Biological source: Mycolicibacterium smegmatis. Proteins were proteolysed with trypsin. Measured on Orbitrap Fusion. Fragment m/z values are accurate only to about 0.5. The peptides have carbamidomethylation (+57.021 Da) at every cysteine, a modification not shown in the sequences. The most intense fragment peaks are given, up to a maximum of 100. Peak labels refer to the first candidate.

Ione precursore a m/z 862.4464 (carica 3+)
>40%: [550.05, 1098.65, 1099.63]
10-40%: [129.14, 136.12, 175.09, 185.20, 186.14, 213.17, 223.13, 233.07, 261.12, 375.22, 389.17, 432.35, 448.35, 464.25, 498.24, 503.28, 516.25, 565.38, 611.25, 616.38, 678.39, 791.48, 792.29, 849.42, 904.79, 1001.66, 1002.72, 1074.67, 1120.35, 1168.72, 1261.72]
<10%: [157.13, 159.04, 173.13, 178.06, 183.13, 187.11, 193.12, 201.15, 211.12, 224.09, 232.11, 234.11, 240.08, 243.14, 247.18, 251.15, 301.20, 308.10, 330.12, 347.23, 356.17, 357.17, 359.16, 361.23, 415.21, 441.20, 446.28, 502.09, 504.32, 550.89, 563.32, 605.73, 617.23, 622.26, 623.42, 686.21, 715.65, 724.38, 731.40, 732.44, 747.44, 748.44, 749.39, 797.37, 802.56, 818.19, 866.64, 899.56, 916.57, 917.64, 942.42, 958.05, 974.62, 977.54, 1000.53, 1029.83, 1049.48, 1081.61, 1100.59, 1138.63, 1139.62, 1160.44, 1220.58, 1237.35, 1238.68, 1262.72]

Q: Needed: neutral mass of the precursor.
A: It is 2584.317 Da, since (m/z − 1.00728) × 3 gives that value.

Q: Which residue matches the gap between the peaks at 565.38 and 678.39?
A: Between the peaks lies a gap of 113.01, matching leucine or isoleucine (L/I), for which the residue mass is 113.08.

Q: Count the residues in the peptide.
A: Its length is 23 residues.

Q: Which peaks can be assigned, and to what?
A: 550.05 is y10 2+, 1098.65 is y10, 136.12 is imm. Y, 1001.66 is y9, 233.07 is b2-H2O, 175.09 is y1, 565.38 is y5, 223.13 is a2, 464.25 is y4, 1261.72 is y11, 1002.72 is y9 isotope, 791.48 is y7, 611.25 is a5, 678.39 is y6, 849.42 is b7-NH3, 1262.72 is y11 isotope, 157.13 is y1-H2O, 1081.61 is y10-NH3, 251.15 is b2, 446.28 is y4-H2O, 330.12 is b3-H2O

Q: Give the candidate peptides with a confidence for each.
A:
- YSPYQNISADGKYPPILITTSTR, 0.99

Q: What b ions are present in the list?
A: b2.

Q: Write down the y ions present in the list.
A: y1, y4, y5, y6, y7, y9, y10 and y11.

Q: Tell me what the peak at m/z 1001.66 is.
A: The ion y9 accounts for m/z 1001.66: the last 9 residues (PILITTSTR), charge 1+.